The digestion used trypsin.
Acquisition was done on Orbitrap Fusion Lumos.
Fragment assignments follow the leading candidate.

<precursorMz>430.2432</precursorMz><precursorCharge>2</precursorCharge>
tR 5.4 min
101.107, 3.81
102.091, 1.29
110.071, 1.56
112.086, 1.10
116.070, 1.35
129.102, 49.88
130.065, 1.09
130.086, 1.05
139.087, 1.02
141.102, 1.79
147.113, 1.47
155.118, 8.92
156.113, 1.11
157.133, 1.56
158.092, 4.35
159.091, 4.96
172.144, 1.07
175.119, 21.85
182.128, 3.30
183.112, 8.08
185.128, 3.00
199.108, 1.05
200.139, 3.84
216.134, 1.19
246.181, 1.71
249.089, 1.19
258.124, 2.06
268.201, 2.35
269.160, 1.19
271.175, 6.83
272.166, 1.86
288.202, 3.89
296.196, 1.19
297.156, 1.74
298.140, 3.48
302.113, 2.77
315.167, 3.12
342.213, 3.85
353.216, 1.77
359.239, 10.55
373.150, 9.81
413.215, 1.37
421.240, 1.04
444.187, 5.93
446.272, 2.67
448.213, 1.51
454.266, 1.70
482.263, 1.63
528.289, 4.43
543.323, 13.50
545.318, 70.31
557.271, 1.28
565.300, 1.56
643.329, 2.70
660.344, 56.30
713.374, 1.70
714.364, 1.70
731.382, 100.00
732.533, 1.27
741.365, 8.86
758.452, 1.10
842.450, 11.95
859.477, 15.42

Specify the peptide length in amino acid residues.
Its length is 7 residues.

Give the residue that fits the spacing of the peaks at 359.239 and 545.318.
Subtraction gives 186.079, which matches the residue mass of tryptophan (W) (186.079).

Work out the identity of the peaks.
ion	m/z
a1	101.107
imm. R-NH3	112.086
internal AL-CO	157.133
y1-NH3	158.092
imm. W	159.091
a2	172.144
y1	175.119
b2-H2O	182.128
b2-NH3	183.112
internal AL	185.128
b2	200.139
internal WA	258.124
y2-NH3	271.175
y2	288.202
b3-H2O	297.156
b3-NH3	298.140
internal DW	302.113
b3	315.167
y3-NH3	342.213
y3	359.239
internal ADW	373.150
precursor-H2O++	421.240
internal ADWA	444.187
y4-NH3	528.289
y4	545.318
y5	660.344
y6-H2O	713.374
y6	731.382
precursor	859.477

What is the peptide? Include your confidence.
KADWALR
Est. probability: 99%
Also possible: none